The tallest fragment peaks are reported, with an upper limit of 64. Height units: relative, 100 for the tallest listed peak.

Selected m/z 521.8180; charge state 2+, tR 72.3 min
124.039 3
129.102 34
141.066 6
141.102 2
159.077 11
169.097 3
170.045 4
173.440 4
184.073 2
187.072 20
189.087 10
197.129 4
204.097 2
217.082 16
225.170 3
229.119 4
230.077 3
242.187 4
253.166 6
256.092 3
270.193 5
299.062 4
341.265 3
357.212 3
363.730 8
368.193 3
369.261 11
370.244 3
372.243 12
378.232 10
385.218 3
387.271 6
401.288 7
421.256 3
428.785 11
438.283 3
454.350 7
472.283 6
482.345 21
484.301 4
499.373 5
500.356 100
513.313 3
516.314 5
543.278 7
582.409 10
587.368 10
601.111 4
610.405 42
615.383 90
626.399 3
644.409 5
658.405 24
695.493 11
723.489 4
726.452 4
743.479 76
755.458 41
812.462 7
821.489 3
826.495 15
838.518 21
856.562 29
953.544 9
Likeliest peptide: GEIKDIRLV
ID confidence: very strong
Also possible: -
Molecular formula: C46H83N13O14
Calculated monoisotopic mass: 1041.6182 Da
Mass error: +3.1 ppm
Cleavages seen: 6 of 8
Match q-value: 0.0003
Protein: Protein wntless homolog (WLS, Q5T9L3)
Position in protein: 214-222
Organism: Homo sapiens
Observed mass: 1041.621 Da
Residues whose order the peaks leave open: G1-E2, L8-V9
Marked peaks: 500.356 y4; 615.383 y5; 743.479 y6; 856.562 y7; 482.345 y4-H2O; 187.072 b2; 372.243 y6 2+; 369.261 y3-H2O; 159.077 a2; 428.785 y7 2+; 363.730 y6-NH3 2+; 812.462 b7; 543.278 b5; 387.271 y3; 270.193 int. IR; 484.301 y8-H2O 2+; 726.452 y6-NH3; 242.187 int. IK; 229.119 int. DI; 513.313 int. KDIR; 357.212 int. IKD; 385.218 int. DIR; 370.244 y3-NH3

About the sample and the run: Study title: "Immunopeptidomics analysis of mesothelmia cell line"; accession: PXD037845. The biological source of the sample is Homo sapiens. The spectra come from peptides that were not subjected to protease digestion. Measurements were performed with Orbitrap Fusion as the instrument.